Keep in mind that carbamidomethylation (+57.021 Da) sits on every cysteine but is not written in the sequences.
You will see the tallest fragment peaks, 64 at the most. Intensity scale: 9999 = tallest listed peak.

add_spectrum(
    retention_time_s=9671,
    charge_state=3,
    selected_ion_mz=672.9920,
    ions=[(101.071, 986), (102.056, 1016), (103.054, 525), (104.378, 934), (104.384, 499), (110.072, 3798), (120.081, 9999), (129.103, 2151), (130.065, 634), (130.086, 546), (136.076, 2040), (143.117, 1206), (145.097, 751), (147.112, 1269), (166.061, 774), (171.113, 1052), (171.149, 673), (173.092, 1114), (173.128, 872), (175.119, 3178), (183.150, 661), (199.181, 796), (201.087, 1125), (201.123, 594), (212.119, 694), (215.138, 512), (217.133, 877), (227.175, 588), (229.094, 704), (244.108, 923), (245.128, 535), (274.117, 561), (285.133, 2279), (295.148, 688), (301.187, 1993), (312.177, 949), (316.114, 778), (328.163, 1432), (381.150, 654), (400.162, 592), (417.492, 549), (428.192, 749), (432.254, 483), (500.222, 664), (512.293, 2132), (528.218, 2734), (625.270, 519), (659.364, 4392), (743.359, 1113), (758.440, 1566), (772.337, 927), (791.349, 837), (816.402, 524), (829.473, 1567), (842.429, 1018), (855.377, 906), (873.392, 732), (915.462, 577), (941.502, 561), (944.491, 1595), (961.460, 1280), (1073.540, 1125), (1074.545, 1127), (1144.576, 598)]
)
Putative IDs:
#1 FHDGAPFTAEDAVFSIHR (0.99)
Calculated monoisotopic mass: 2015.9490 Da; Precursor mass error: +2.6 ppm; Bonds covered: 15 of 17; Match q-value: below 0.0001; Precursor neutral mass: 2015.954 Da; Stretches of unproven order: F1-H2, S15-I16
Peak annotations: 175.119 -> y1 | 312.177 -> y2 | 512.293 -> y4 | 659.364 -> y5 | 758.440 -> y6 | 829.473 -> y7 | 944.491 -> y8 | 1073.540 -> y9 | 1144.576 -> y10 | 285.133 -> b2 | 400.162 -> b3 | 229.094 -> b4++ | 528.218 -> b5 | 625.270 -> b6 | 772.337 -> b7 | 873.392 -> b8 | 295.148 -> y2-NH3 | 855.377 -> b8-H2O | 428.192 -> b8-H2O++ | 500.222 -> a5 | 143.117 -> AV-CO internal | 145.097 -> TA-CO internal | 171.113 -> AV internal | 173.092 -> TA internal | 173.128 -> SI-CO internal | 201.087 -> AE internal | 201.123 -> SI internal | 217.133 -> PF-CO internal | 245.128 -> PF internal | 316.114 -> AED internal | 381.150 -> HDGA internal | 102.056 -> imm(E) | 110.072 -> imm(H) | 120.081 -> imm(F) | 1074.545 -> y9 13C

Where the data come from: This one is from Bordetella bronchiseptica. Experimental condition: material: cells; medium: Stainer-Scholte medium. Digestion protease: trypsin. Tandem mass spectra were obtained on Q Exactive.